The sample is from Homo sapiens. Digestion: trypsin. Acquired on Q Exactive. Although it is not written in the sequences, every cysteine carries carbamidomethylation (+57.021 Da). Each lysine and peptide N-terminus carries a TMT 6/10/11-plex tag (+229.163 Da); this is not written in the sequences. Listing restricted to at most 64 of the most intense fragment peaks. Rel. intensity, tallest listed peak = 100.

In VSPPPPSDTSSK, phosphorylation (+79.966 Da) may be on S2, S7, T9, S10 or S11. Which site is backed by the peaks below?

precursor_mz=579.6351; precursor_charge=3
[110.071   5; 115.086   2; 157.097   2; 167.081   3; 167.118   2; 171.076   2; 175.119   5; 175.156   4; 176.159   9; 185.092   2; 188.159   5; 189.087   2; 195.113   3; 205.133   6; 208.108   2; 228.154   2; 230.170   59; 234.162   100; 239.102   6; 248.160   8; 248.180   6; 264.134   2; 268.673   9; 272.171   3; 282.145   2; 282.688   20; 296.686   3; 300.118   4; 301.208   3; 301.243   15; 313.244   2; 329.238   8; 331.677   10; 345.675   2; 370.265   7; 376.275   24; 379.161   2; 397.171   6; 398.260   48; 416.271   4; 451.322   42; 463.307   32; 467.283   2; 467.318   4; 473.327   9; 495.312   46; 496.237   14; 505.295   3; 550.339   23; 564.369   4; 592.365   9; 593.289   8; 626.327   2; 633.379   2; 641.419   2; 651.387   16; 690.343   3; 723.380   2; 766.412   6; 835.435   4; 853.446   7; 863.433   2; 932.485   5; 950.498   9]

Localization to S2 is in line with b2 at 496.237, b3 at 593.289 and y7 at 950.498; localization to S7 is not. S2 accounts for b2 at 496.237, y4 at 651.387 and y7 at 950.498, which T9 cannot do. Fits S2, not S10: b2 at 496.237, y3 at 550.339 and y4 at 651.387. Modified at S2: VS(+79.97)PPPPSDTSSK.

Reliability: confident
Peak identities: internal-PS-CO = 157.097, internal-PS-H2O = 167.081, internal-PP-CO = 167.118, internal-TS-H2O = 171.076, internal-PS = 185.092, internal-TS = 189.087, internal-PP = 195.113, tag ion = 230.170, internal-PPS-H2O = 264.134, internal-PPS = 282.145, internal-PSD = 300.118, a1 = 301.243, b1 = 329.238, y1 = 376.275, internal-PPSD = 397.171, b2-H3PO4 = 398.260, y2 = 463.307, b3-H3PO4 = 495.312, b2 = 496.237, y3 = 550.339, b4-H3PO4 = 592.365, b3 = 593.289, y4-H2O = 633.379, y4 = 651.387, b4 = 690.343, y5 = 766.412, y6-H2O = 835.435, y6 = 853.446, y7-H2O = 932.485, y7 = 950.498